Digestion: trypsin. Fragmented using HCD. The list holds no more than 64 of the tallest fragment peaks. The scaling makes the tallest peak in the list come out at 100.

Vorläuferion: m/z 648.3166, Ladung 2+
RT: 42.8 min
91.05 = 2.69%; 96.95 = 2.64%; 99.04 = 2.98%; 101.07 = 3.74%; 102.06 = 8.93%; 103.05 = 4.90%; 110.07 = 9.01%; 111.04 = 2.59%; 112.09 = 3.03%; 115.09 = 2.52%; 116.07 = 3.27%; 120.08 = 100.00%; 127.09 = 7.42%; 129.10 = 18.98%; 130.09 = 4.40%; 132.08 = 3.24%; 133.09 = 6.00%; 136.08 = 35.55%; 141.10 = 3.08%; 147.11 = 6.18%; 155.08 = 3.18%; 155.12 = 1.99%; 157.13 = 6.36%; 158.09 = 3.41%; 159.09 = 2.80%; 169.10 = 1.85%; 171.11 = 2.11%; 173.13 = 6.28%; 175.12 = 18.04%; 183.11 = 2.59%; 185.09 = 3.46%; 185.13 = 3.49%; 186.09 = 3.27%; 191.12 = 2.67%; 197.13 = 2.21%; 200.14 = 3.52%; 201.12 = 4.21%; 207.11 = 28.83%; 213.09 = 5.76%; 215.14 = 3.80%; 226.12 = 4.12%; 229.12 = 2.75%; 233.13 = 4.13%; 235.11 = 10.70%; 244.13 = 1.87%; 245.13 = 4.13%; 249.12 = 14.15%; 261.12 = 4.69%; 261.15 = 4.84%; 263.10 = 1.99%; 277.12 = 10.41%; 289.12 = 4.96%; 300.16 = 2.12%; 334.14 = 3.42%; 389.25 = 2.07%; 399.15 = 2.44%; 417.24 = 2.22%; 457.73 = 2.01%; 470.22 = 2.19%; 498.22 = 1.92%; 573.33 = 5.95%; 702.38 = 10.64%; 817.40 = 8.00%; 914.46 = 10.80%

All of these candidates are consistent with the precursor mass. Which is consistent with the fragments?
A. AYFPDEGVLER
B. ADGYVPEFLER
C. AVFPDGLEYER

Final answer: A, AYFPDEGVLER.

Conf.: near certain, 99%
Labelled peaks: y1 175.12; y3 417.24; y5 573.33; y6 702.38; y7 817.40; y8 914.46; y8++ 457.73; b2 235.11; y1-NH3 158.09; a2 207.11; int. PD-CO 185.09; int. PD 213.09; int. FP 245.13; int. PDEG 399.15; int. PDEGV 498.22; imm E 102.06; imm R-NH3 112.09; imm F 120.08; imm Y 136.08